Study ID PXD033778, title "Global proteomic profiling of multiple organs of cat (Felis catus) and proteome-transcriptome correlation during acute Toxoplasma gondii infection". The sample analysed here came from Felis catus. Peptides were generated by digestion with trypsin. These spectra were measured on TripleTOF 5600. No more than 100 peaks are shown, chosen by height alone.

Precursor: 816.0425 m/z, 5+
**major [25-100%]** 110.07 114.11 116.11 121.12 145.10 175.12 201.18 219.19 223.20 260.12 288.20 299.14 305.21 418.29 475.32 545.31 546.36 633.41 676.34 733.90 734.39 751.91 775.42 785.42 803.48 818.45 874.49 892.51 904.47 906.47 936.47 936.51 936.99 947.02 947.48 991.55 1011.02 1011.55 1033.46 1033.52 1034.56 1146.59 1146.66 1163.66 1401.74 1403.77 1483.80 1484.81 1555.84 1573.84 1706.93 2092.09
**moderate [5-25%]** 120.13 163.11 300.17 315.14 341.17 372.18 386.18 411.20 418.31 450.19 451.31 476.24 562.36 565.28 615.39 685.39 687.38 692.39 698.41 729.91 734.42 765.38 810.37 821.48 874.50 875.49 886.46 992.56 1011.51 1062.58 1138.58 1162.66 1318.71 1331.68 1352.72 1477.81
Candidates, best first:
- (itraq8)-LGASTSAVATHTTAPSGGLAGAGEAGK(itraq8)LEEVMQELR, secure, 99%
Mods: an iTRAQ 8-plex tag on the N-terminus and an iTRAQ 8-plex tag on K27; Elemental formula: C159[13C]14H291N49[15N]2O59S; Precursor mass error: +7.2 ppm; Cleavages seen: 23 of 35; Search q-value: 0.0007; Protein's organism: Felis catus; Precursor neutral mass: 4075.176 Da; Stretches of unproven order: S4-T5, S6-A7, A9-T10, H11-T12, P15-L19, G21-A22, G23-E24, G26-K27, Q33-E34
Assigned peaks: 110.07 is H immonium, 114.11 is tag reporter, 116.11 is tag reporter, 121.12 is tag reporter, 175.12 is y1, 288.20 is y2, 305.21 is cleaved tag, 418.29 is b1, 475.32 is b2, 545.31 is y4, 546.36 is b3, 565.28 is y9-NH3++, 676.34 is y5, 692.39 is b12-H2O++, 734.42 is b5, 751.91 is b13++, 775.42 is y6, 818.45 is y11++, 874.49 is b7-H2O, 875.49 is b7-H2O isotope, 886.46 is y7-H2O, 892.51 is b7, 904.47 is y7, 947.02 is y14++, 991.55 is b8, 992.56 is b8 isotope, 1011.02 is y16++, 1033.52 is y8, 1146.59 is y9, 1163.66 is b10, 1401.74 is b12, 1484.81 is b13-H2O, 1555.84 is b14-H2O, 1573.84 is b14, 1706.93 is y12, 2092.09 is y17